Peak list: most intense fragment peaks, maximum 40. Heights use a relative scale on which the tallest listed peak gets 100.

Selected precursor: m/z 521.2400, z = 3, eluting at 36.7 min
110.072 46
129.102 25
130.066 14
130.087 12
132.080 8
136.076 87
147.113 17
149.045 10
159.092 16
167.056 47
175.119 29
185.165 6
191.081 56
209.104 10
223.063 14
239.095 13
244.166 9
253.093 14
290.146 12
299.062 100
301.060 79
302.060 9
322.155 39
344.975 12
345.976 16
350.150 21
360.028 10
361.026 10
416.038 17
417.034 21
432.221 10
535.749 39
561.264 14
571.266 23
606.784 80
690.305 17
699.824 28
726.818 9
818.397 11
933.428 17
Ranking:
1) YWAAHDKEEAAN(+0.98)R [very strong, 99%]
Mass error: +1.6 ppm
Cleavages seen: 11 of 12
From protein: Contactin-1 (CNTN1, Q12860)
Residues: 844-856
Species: Homo sapiens
Stretches of unproven order: none
Annotated peaks: 175.119 [y1], 290.146 [y2], 432.221 [y4], 561.264 [y5], 690.305 [y6], 818.397 [y7], 933.428 [y8], 535.749 [y9^2], 571.266 [y10^2], 606.784 [y11^2], 699.824 [y12^2], 350.150 [b2], 322.155 [a2], 209.104 [int. AH], 253.093 [int. HD], 110.072 [imm(H)], 136.076 [imm(Y)], 159.092 [imm(W)]

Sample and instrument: The material is from Homo sapiens. Sample details: material: prostate tissue, FFPE radical prostatectomy; method: Super-SILAC spike-in standard, Q Exactive; extract: whole cell protein extract, FASP digest, SAX fractionation. Protease for the digest: trypsin. Frag. method: HCD.